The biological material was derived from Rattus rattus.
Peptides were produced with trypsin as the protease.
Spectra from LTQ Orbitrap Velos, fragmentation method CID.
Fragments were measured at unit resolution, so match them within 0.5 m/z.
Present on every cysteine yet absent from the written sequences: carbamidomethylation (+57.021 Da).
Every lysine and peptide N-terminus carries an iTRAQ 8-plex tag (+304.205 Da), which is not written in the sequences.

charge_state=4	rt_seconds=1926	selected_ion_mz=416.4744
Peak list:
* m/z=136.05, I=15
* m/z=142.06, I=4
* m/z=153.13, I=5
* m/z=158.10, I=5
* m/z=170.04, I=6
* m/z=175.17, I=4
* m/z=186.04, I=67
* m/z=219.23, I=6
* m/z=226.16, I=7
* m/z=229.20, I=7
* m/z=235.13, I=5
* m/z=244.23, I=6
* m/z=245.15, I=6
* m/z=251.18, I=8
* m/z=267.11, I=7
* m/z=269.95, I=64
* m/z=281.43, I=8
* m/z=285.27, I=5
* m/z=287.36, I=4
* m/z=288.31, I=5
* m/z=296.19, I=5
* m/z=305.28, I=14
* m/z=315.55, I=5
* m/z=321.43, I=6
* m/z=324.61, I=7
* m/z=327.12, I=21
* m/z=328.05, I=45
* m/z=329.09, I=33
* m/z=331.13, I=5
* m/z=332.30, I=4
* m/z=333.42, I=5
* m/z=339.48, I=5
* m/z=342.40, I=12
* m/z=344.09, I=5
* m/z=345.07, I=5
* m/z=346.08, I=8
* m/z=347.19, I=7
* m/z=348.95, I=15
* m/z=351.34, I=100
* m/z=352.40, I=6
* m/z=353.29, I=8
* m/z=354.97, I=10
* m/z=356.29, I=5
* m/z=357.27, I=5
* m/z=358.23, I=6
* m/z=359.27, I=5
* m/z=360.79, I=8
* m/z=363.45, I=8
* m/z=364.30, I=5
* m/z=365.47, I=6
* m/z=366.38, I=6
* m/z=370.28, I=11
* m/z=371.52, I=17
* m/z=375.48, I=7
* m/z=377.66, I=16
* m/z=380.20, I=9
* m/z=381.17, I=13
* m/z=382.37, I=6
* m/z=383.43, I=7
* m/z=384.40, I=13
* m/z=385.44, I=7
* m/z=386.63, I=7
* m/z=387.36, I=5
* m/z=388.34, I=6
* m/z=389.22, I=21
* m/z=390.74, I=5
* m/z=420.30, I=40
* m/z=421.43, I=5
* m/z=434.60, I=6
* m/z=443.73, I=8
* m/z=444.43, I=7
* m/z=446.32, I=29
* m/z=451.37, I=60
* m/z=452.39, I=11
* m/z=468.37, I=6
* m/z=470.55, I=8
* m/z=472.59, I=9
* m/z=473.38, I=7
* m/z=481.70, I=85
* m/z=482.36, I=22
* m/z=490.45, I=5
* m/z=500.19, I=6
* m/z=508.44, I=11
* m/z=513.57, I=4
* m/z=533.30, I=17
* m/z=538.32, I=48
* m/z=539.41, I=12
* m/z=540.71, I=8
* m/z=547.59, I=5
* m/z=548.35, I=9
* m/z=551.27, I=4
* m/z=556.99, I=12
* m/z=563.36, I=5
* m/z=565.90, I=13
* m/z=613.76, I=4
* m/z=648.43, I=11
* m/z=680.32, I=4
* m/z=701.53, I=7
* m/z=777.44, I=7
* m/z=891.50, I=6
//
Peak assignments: 451.37 y1 +K, 538.32 y2 +S, 269.95 y2++, 701.53 y3 +Y, 351.34 y3++, 508.44 y6++ +ENA, 565.90 y7++ +D, 420.30 b1 +D, 533.30 b2 +I, 648.43 b3 +D, 777.44 b4 +E, 389.22 b4++, 891.50 b5 +N, 446.32 b5++, 481.70 b6++ +A, 556.99 y7-H2O++, 380.20 b4-H2O++, 136.05 Imm-Y, 421.43 b1 isotope, 452.39 y1 isotope, 539.41 y2 isotope
Ranking:
* DIDENAYSK [confident, 99%]
Molecular formula: C58[13C]14H115N17[15N]2O25; Calculated mass: 1661.8722 Da; Precursor error: -2.2 ppm; Backbone bonds with an ion: 8 of 8; From protein: 26S proteasome non-ATPase regulatory subunit 2 (Psmd2, Q4FZT9)